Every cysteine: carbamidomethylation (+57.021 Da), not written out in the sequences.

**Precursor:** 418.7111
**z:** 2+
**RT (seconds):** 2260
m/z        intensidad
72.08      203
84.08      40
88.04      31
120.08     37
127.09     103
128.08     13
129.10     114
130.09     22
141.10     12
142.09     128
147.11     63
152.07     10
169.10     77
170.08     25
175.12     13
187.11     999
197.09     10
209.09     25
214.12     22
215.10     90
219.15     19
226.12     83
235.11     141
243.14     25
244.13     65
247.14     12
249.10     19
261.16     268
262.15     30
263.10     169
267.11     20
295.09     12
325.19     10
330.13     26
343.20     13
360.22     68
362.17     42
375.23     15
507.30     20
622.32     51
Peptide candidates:
* DVDFVNK	very high, 99%
Molecular formula: C37H57N9O13 | Monoisotopic mass: 835.4076 Da | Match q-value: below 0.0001 | Protein match: Glucose-6-phosphate isomerase (pgi, Q04IA2) | Location: 358-364 | Taxon: Streptococcus pneumoniae
Peak annotations:
m/z 72.08: immonium V
m/z 84.08: immonium K-NH3
m/z 88.04: a1
m/z 120.08: immonium F
m/z 129.10: y1-H2O
m/z 130.09: y1-NH3
m/z 147.11: y1
m/z 187.11: a2
m/z 197.09: b2-H2O
m/z 214.12: int. VN
m/z 215.10: b2
m/z 219.15: int. FV-CO
m/z 235.11: int. DF-CO
m/z 243.14: y2-H2O
m/z 244.13: y2-NH3
m/z 247.14: int. FV
m/z 261.16: y2
m/z 263.10: int. DF
m/z 330.13: b3
m/z 343.20: y3-NH3
m/z 360.22: y3
m/z 362.17: int. VDF
m/z 507.30: y4
m/z 622.32: y5

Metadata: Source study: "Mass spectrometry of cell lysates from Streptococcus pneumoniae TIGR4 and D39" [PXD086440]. Species listed for the study: Streptococcus pneumoniae TIGR4 and Streptococcus pneumoniae D39. Protease for the digest: trypsin. Mass spectrometer: Q Exactive HF.